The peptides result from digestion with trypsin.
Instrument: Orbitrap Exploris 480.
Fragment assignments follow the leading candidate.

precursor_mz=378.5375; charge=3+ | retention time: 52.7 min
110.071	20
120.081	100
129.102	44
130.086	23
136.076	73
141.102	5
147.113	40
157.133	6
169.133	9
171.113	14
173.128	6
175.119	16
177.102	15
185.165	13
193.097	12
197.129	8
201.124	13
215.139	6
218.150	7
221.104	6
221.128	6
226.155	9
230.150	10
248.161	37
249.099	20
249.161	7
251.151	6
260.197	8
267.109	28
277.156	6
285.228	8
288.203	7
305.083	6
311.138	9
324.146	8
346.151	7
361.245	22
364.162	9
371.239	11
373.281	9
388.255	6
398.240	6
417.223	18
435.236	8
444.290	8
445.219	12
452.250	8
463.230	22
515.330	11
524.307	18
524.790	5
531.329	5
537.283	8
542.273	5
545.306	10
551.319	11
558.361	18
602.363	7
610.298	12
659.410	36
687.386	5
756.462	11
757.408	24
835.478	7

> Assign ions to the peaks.
- 110.071: Imm-H
- 120.081: Imm-F
- 129.102: y1-18
- 130.086: y1-17
- 136.076: Imm-Y
- 147.113: y1
- 169.133: PV-28 internal
- 197.129: PV internal
- 215.139: LT internal
- 230.150: y2-18
- 248.161: y2
- 249.099: b2-18
- 249.161: YL-28 internal
- 267.109: b2
- 277.156: YL internal
- 311.138: FY internal
- 346.151: b3-18
- 361.245: y3
- 364.162: b3
- 435.236: a4
- 445.219: b4-18
- 463.230: b4
- 524.307: y4
- 610.298: b5

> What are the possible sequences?
EHPVFYLTK
How sure: very strong, 99%

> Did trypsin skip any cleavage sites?
There are none.

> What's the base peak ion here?
What appears at m/z 120.081 is Imm-F, namely the immonium ion of phenylalanine.